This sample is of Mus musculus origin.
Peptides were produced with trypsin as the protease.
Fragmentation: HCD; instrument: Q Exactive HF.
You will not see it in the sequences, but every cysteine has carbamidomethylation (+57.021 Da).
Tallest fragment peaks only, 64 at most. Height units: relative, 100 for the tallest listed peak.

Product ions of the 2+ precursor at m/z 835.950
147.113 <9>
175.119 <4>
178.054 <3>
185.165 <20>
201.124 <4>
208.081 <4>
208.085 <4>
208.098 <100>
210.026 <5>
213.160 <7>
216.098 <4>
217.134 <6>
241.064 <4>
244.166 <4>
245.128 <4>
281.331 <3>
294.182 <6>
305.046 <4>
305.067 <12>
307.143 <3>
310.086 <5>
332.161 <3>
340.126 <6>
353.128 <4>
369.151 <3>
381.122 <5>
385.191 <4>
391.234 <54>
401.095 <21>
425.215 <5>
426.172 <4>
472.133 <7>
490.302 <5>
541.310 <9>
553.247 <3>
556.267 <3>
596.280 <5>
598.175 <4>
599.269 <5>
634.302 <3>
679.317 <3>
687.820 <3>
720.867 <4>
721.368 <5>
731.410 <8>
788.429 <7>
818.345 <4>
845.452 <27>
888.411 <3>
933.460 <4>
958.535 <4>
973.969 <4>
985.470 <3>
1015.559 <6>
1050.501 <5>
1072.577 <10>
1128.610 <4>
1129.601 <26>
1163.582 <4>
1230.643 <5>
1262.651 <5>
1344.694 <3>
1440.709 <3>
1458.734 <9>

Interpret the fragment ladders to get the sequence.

The precursor at m/z 835.950, charge 2+, has a neutral mass of 1669.885 Da.

The y ladder begins at 19.018 (water plus a proton) and is read from the C-terminus:
y1 147.113: +128.095 = K
y2 294.182: +147.069 = F
y3 391.234: +97.052 = P
y4 490.302: +99.068 = V
y? 731.410: +241.108 = a gap, not read here
y? 788.429: +57.019 = G
y? 845.452: +57.023 = G
y? 958.535: +113.083 = L/I
y? 1015.559: +57.024 = G
y? 1072.577: +57.018 = G
y? 1129.601: +57.024 = G
y? 1230.643: +101.042 = T
y? 1344.694: +114.051 = possibly N, or G + G
y? 1458.734: +114.040 = possibly N, or G + G
Gap between the last y ion and the whole peptide (MH+): 212.16 = a gap that may be L/I + V (this step gives no order)

Putting the steps together: [gap 212.16][gap 114.040][gap 114.051]TGGGLGG[gap 241.108]VPFK. This is not a full sequence. Read L as L or I.

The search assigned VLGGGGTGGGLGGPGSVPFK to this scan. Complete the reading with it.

Gap 212.16 -> VL (212.152)
Gap 114.040 -> GG (114.043)
Gap 114.051 -> GG (114.043)
Gap 241.108 -> PGS (241.106)
Whole peptide: calculated 1669.879 Da, measured 1669.885.

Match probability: 99%
Interpreted peaks:
| m/z | ion |
|---|---|
| 391.234 | y3 |
| 845.452 | y9 |
| 1129.601 | y13 |
| 185.165 | a2 |
| 1072.577 | y12 |
| 1458.734 | y18 |
| 147.113 | y1 |
| 731.410 | y7 |
| 788.429 | y8 |
| 213.160 | b2 |
| 217.134 | internal PF-CO |
| 1015.559 | y11 |
| 294.182 | y2 |
| 1262.651 | b17-H2O |
| 1230.643 | y14 |
| 490.302 | y4 |
| 721.368 | y18-H2O^2 13C |
| 958.535 | y10 |
| 245.128 | internal PF |
| 1163.582 | b16-H2O |
| 720.867 | y18-H2O^2 |
| 216.098 | internal GGT |
| 1344.694 | y16 |
| 1440.709 | y18-H2O |